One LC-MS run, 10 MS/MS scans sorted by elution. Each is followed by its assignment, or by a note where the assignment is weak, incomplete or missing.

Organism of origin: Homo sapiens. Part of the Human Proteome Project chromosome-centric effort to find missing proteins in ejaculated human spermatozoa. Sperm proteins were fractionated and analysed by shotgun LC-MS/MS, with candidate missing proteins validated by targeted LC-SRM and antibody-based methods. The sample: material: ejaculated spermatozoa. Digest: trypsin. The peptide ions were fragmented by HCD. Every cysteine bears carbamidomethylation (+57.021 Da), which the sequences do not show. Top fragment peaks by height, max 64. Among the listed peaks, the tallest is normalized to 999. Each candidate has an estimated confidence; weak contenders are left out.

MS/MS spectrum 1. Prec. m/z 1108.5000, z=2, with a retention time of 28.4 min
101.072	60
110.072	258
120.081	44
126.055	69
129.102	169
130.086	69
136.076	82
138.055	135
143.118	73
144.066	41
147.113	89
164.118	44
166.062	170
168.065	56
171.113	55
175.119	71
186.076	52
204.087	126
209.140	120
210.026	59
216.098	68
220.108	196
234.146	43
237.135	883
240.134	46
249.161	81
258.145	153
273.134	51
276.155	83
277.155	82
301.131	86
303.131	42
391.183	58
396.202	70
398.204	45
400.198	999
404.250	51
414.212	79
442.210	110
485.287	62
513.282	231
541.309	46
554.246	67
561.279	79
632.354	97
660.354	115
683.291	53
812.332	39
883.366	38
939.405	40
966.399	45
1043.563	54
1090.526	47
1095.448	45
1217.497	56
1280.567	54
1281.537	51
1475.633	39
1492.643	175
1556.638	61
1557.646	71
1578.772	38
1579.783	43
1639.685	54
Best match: VHYLFPDGKEM(+15.99)AEEYDEK [99%]
Modifications: oxidation on M11; Taxon: Homo sapiens
Identified fragments:
400.198  b3
237.135  b2
110.072  Imm-H
513.282  b4
1492.643  y13-CH4SO
129.102  y1-H2O
258.145  y2-H2O
209.140  a2
660.354  b5
632.354  a5
147.113  y1
301.131  internal HY
276.155  y2
277.155  internal YL
136.076  Imm-Y
249.161  internal YL-CO
561.279  internal HYLF
414.212  internal HYL
1557.646  y13+i
130.086  y1-NH3
554.246  y4
485.287  a4
1556.638  y13
391.183  y3
1280.567  y11-CH4SO
683.291  y5
273.134  internal HY-CO
1095.448  y9-CH4SO
398.204  internal PDGK
120.081  Imm-F
812.332  y6
883.366  y7

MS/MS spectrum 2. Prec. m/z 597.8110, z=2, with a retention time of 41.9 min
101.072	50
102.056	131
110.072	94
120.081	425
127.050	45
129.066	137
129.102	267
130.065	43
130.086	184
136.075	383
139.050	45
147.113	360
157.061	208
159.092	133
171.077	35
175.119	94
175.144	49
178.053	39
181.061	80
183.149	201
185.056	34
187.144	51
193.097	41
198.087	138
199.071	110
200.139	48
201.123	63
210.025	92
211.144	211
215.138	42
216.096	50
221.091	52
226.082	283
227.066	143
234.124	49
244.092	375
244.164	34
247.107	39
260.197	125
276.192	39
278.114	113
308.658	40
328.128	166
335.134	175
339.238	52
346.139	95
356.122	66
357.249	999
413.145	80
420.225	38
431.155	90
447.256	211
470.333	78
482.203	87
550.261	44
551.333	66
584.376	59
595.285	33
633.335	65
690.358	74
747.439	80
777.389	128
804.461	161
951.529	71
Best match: (+42.01)-SNFGYNIPLK [99%]
Modifications: acetylation on the N-terminus; Taxon: Homo sapiens
Identified fragments:
357.249  y3
120.081  Imm-F
136.075  Imm-Y
244.092  b2
147.113  y1
226.082  b2-H2O
129.102  y1-H2O
211.144  internal IP
183.149  internal IP-CO
130.086  y1-NH3
335.134  internal GYN
804.461  y7
227.066  b2-NH3
102.056  a1
260.197  y2
278.114  internal YN
431.155  b4-NH3
482.203  internal NFGY
747.439  y6
470.333  y4
951.529  y8
584.376  y5
339.238  y3-H2O
221.091  internal GY
216.096  a2
193.097  internal GY-CO

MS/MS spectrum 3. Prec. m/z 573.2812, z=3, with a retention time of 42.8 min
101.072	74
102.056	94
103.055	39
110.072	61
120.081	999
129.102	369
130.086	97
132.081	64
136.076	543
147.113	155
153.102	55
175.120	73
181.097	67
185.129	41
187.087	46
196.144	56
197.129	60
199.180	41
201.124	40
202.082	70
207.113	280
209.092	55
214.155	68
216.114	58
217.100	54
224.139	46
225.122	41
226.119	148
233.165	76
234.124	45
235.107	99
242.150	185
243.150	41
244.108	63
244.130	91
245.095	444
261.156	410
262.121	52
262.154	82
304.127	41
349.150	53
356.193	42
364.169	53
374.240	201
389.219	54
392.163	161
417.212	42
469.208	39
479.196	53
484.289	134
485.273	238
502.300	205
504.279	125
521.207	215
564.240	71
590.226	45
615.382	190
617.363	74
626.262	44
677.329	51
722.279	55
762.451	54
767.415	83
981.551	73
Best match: YAPM(+15.99)FESNFIQINK [99%]
Modifications: oxidation on M4; Taxon: Homo sapiens
Identified fragments:
120.081  Imm-F
136.076  Imm-Y
245.095  internal PM(+15.99)
261.156  y2
129.102  y1-H2O
207.113  a2
485.273  y4-NH3
521.207  internal PM(+15.99)FE
502.300  y4
374.240  y3
615.382  y5
242.150  internal IQ
392.163  internal PM(+15.99)F
147.113  y1
484.289  y4-H2O
235.107  b2
130.086  y1-NH3
102.056  Imm-E
244.130  y2-NH3
101.072  Imm-Q
202.082  internal SN
214.155  internal IQ-CO
722.279  internal PM(+15.99)FESN
762.451  y6
217.100  b2-H2O
389.219  internal FIQ
479.196  b4
349.150  internal SNF
262.121  internal NF
234.124  internal NF-CO
626.262  b5
356.193  internal QIN

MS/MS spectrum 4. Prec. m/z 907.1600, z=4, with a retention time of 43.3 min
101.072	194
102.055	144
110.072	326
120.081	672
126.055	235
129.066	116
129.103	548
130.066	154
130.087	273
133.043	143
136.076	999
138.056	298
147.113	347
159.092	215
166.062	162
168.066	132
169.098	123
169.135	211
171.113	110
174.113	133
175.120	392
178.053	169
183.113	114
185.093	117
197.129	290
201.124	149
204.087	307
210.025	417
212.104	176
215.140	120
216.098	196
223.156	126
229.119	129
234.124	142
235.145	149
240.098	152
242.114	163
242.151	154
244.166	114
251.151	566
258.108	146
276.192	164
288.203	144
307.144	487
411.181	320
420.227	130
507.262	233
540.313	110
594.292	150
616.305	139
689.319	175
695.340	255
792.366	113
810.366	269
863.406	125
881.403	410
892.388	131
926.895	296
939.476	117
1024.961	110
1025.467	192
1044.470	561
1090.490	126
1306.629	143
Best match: IHCPAHCKDEPSYWAPVFGTN(+0.98)IYADTSSICK [80%]; alternatively IHCPAHCKDEPSYWAPVFGTNIYADTSSICK isolated at M+1 [5%]
Taxon: Homo sapiens
Identified fragments under the best match:
136.076  Imm-Y
120.081  Imm-F
251.151  b2
1044.470  y9
129.103  y1-H2O
307.144  y2
881.403  y8
147.113  y1
110.072  Imm-H
411.181  b3
926.895  b15²⁺
197.129  internal PV
130.087  y1-NH3
810.366  y7
695.340  y6
507.262  y4
159.092  Imm-W
169.135  internal PV-CO
1025.467  b17²⁺+i
594.292  y5
201.124  internal SI
102.055  Imm-E
133.043  Imm-C(cam)
420.227  y3
229.119  internal N(+0.98)I
223.156  a2
169.098  internal PA
185.093  internal PS
183.113  internal SI-H2O
1024.961  b17²⁺

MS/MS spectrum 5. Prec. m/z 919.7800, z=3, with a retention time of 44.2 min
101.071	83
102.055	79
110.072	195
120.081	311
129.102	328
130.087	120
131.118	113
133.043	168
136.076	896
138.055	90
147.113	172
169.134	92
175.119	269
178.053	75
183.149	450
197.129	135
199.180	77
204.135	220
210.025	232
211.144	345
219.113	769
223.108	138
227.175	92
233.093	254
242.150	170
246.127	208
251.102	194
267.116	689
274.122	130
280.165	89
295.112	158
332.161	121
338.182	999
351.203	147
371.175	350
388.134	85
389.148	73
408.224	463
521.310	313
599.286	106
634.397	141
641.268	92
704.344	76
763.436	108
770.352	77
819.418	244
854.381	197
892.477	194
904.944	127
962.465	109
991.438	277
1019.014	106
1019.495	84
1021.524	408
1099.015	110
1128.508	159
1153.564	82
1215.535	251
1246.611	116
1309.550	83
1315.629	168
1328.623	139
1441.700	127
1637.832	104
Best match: YSVPLCIDGNPVLLSHHNVMGDYR isolated at M+1 [90%]
Modifications: only the fixed ones; Taxon: Homo sapiens
Identified fragments:
338.182  y2
136.076  Imm-Y
371.175  internal PLC
991.438  y8
175.119  y1
233.093  b2-H2O
1215.535  y10
819.418  y14²⁺
854.381  y7
110.072  Imm-H
251.102  b2
1315.629  b12
133.043  Imm-C(cam)
1128.508  y9
1328.623  y11
223.108  a2
904.944  y16²⁺
1441.700  y12
332.161  b3-H2O
1099.015  y19²⁺
962.465  y17²⁺
599.286  internal PLCID
1019.014  y18²⁺
1637.832  y14
641.268  y5
389.148  internal CID

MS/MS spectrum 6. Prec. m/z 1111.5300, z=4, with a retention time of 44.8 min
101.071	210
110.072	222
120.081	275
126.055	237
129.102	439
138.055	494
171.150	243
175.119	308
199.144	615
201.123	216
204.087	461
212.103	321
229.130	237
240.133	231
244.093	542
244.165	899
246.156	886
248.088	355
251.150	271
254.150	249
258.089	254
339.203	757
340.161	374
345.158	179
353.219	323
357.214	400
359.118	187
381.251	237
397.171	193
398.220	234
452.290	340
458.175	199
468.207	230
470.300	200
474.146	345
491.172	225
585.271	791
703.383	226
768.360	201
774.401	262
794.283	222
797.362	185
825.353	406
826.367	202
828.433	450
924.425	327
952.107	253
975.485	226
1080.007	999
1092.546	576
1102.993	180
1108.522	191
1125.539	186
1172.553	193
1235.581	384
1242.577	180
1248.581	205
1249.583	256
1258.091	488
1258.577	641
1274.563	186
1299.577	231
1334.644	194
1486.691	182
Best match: KFTSTCHFTYPASHDLHLAQGDPNQVLQSADFPCLVDPK isolated at M+1 [50%]; alternatively KFTSTCHFTYPASHDLHLAQ(+0.98)GDPNQVLQSADFPCLVDPK [5%]
Identified fragments under the best match:
244.165  y2
1258.091  b22²⁺
828.433  y7
129.102  y1-H2O
120.081  Imm-F
1249.583  b22-NH3²⁺
952.107  b25³⁺
975.485  y8
110.072  Imm-H
101.071  Imm-Q
1248.581  y11

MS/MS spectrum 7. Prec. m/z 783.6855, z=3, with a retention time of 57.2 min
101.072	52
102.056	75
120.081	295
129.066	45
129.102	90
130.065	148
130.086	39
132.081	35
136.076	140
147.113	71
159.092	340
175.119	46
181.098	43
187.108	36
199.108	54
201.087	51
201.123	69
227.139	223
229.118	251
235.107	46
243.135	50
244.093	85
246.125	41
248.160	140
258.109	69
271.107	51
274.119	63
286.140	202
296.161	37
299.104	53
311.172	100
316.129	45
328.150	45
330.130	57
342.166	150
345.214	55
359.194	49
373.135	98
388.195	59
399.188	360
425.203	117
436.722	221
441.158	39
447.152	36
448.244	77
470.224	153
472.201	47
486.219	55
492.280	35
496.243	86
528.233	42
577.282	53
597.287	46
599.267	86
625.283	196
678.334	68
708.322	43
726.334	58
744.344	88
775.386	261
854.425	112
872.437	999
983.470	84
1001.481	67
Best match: (+43.01)-ALNGAEVDDFSWEPPTEAETK [90%]
Modifications: carbamylation on the N-terminus; Taxon: Homo sapiens
Identified fragments:
872.437  y8
399.188  internal PTEA
159.092  Imm-W
120.081  Imm-F
775.386  y7
229.118  internal EV
436.722  y8²⁺
625.283  internal PPTEAE
248.160  y2
425.203  internal EPPT
854.425  y8-H2O
129.102  y1-H2O
496.243  internal PPTEA
983.470  y9-H2O
448.244  y4
102.056  Imm-E
147.113  y1
201.123  internal EV-CO
258.109  internal GAE
678.334  y6
1001.481  y9
274.119  internal SW
388.195  y7²⁺
330.130  internal VDD
199.108  internal PT
577.282  y5
101.072  internal GA-CO
201.087  internal AE
359.194  y3-H2O
235.107  internal FS
129.066  internal GA
316.129  internal WE
328.150  internal PTE
181.098  internal PT-H2O
528.233  internal PTEAE
246.125  internal SW-CO
130.086  y1-NH3
296.161  internal PPT

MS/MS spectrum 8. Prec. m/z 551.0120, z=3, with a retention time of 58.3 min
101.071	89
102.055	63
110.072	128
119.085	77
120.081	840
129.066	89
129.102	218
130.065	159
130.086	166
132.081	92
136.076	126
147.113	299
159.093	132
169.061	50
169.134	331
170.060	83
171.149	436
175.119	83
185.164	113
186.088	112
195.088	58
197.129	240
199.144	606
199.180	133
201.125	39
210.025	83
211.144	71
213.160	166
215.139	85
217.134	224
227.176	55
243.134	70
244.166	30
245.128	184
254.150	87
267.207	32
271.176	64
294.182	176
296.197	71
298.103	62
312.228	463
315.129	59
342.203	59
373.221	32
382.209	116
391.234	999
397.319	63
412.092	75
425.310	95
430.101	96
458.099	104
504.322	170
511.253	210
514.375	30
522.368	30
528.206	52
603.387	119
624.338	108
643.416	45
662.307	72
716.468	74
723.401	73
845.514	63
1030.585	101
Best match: VVLIPVGQEIVIPFK [99%]
Modifications: none; Taxon: Homo sapiens
Identified fragments:
391.234  y3
120.081  Imm-F
199.144  b2
312.228  b3
171.149  a2
169.134  internal PV-CO
147.113  y1
197.129  internal PV
217.134  internal PF-CO
129.102  y1-H2O
511.253  internal PVGQE
245.128  internal PF
294.182  y2
504.322  y4
130.086  y1-NH3
213.160  internal VL
199.180  internal LI-CO
603.387  y5
382.209  internal PVGQ
185.164  internal VL-CO
186.088  internal GQ
624.338  internal PVGQEI
1030.585  y9
425.310  b4
101.071  Imm-Q
254.150  internal PVG
215.139  internal EI-CO
716.468  y6
211.144  internal IP
243.134  internal EI
845.514  y7
102.055  Imm-E
397.319  a4
342.203  internal EIV
315.129  internal GQE
227.176  internal LI
373.221  y3-H2O
522.368  b5

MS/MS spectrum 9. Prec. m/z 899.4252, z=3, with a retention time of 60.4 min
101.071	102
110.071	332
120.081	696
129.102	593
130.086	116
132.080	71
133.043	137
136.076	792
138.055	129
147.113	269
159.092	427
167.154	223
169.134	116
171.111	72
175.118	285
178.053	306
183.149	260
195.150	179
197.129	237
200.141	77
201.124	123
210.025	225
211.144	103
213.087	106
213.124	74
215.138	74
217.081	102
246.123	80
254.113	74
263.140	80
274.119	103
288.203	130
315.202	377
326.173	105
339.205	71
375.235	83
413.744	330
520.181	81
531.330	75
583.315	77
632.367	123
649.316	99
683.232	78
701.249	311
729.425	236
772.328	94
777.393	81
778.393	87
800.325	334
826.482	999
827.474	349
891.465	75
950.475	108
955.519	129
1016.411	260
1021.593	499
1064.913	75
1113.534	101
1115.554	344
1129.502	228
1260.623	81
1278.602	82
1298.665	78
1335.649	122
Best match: (+42.01)-HGGEDYVFSLLTGYCEPPTGVSLR [99%]
Modifications: acetylation on the N-terminus; Taxon: Homo sapiens
Identified fragments:
826.482  y8
136.076  Imm-Y
120.081  Imm-F
1115.554  y10
800.325  b7
110.071  Imm-H
413.744  y8²⁺
701.249  b6
175.118  y1
1016.411  b9-H2O
197.129  internal LT-H2O
729.425  y7
1129.502  b10-H2O
133.043  Imm-C(cam)
288.203  y2
955.519  y9
632.367  y6
201.124  internal SL
1335.649  y12
772.328  a7
375.235  y3
1278.602  y11
1260.623  y11-H2O
520.181  b5-H2O
263.140  internal YV
683.232  b6-H2O
531.330  y5
215.138  internal LT

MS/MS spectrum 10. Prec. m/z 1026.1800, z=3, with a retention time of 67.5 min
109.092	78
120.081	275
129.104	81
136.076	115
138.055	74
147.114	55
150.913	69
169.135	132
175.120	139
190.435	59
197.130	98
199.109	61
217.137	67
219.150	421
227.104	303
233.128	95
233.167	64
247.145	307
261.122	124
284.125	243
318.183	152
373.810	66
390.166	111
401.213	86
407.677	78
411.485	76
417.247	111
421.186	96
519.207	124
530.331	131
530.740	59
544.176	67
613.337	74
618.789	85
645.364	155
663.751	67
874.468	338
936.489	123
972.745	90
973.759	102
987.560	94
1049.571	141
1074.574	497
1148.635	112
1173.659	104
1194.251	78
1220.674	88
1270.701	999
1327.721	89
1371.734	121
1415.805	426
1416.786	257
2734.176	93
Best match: FVVDPYEEAQGPEMLTPVSITQDILER [90%]
Modifications: none; Taxon: Homo sapiens
Identified fragments:
1270.701  y11
1074.574  y9
219.150  a2
874.468  y7
247.145  b2
227.104  internal PE
120.081  Imm-F
284.125  internal GPE
645.364  y5
175.120  y1
169.135  internal PV-CO
530.331  y4
261.122  internal PY
519.207  internal PYEE
1371.734  y12
136.076  Imm-Y
417.247  y3
390.166  internal PYE
1173.659  y10
197.130  internal PV
233.128  internal PY-CO
987.560  y8
199.109  internal TP